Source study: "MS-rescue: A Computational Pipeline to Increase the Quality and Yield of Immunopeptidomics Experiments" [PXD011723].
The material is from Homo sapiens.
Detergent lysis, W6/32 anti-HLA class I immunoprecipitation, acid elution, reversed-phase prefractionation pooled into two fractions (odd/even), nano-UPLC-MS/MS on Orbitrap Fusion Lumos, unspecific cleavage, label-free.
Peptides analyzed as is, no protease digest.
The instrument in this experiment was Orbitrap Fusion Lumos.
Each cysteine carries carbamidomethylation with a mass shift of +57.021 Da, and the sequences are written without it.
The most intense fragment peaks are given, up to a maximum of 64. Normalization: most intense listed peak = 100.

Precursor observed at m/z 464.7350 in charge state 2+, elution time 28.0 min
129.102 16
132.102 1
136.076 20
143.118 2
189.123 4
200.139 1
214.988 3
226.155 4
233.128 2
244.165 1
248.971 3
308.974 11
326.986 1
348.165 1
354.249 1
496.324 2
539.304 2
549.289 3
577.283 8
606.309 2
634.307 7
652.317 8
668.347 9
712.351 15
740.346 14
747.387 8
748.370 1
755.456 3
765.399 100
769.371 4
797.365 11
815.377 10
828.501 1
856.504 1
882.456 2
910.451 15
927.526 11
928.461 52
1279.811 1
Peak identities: y1 = 132.102 | immonium Y = 136.076 | y2 = 189.123 | a2 = 233.128 | y5 = 539.304 | int(PERGH) = 577.283 | int(PERGHG) = 634.307 | y6 = 668.347 | a6 = 712.351 | b6 = 740.346 | y7-H2O = 747.387 | y7-NH3 = 748.370 | y7 = 765.399 | a7 = 769.371 | b7 = 797.365 | parent = 928.461
Candidate: YPERGHGL [0.99]
Modified residues: none
Intensity explained: 71%
Bond coverage: 5 of 7
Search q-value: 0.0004
Species: Homo sapiens
Precursor neutral mass: 927.455 Da